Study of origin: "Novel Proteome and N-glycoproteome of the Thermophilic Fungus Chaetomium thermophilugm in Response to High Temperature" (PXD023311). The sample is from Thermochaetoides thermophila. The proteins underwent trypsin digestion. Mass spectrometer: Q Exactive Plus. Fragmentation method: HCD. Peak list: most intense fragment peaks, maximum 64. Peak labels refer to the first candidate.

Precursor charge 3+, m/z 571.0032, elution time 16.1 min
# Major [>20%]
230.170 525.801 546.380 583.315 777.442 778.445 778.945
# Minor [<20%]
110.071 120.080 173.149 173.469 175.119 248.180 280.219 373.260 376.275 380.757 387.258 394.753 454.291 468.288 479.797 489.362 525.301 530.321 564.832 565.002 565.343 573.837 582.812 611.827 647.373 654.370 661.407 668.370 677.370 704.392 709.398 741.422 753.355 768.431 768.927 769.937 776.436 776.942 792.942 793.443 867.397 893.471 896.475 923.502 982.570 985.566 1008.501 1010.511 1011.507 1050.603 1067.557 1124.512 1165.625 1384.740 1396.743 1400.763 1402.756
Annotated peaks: 376.275 [y1+ +K(tmt)], 489.362 [y2+ +L], 546.380 [y3+ +G], 661.407 [y4+ +N(deam)], 776.436 [y5+ +D], 923.502 [y6+ +F], 1067.557 [y8+ +GS], 394.753 [b4++], 468.288 [b5++ +F], 1050.603 [b6+ +D], 525.801 [b6++], 1165.625 [b7+ +N(deam)], 583.315 [b7++], 611.827 [b8++ +G], 668.370 [b9++ +L], 704.392 [y9-NH3++], 565.002 [precursor-H2O+++], 120.080 [immonium F], 230.170 [intact tag]
Ranking:
1. (tmt)-GK(tmt)GSFDN(deam)GLK(tmt) | confident
Mods: a TMT 6/10/11-plex tag on the N-terminus, a TMT 6/10/11-plex tag on K2, deamidation on N7 and a TMT 6/10/11-plex tag on K10
Calculated monoisotopic mass: 1709.9921 Da
Mass error: -2.5 ppm
Intensity explained: 34%
Cleavages seen: 7 of 9
Protein: Succinate--CoA ligase [ADP-forming] subunit beta, mitochondrial (CTHT_0005390, G0RY46)
Position in protein: 534-543
Order not shown by the fragments: G1-K2, G3-S4